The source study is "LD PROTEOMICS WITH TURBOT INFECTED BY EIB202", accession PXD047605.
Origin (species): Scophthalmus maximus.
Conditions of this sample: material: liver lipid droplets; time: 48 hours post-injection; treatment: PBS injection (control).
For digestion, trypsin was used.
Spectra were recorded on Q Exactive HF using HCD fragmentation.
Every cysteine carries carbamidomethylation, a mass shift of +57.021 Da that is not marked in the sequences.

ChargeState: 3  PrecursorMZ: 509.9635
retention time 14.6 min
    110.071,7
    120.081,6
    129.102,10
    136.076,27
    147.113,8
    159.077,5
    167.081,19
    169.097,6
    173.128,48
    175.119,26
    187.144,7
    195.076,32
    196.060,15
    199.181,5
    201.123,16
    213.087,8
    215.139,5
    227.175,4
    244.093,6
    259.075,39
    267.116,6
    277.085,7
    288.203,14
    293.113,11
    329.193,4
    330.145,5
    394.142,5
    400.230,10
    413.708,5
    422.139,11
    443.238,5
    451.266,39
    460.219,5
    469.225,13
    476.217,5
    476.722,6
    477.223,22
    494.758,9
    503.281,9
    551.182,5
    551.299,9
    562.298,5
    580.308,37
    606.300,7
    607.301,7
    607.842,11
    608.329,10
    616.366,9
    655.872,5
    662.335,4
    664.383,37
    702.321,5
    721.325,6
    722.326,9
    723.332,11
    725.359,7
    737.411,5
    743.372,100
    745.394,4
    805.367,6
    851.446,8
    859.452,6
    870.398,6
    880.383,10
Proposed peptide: TVLLLHNHTVPQR
How sure: 0.99
Modified residues: none
Monoisotopic mass: 1526.8681 Da
Error: +0.3 ppm
Explained intensity: 23%
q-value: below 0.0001
Precursor neutral mass: 1526.869 Da
Ions assigned:
110.071 Imm-H
173.128 a2+
175.119 y1+
201.123 b2+
400.230 y3+
494.758 y8++
551.299 y9++
607.842 y10++
655.872 y11-NH3++
664.383 y11++
737.411 y6+
851.446 y7+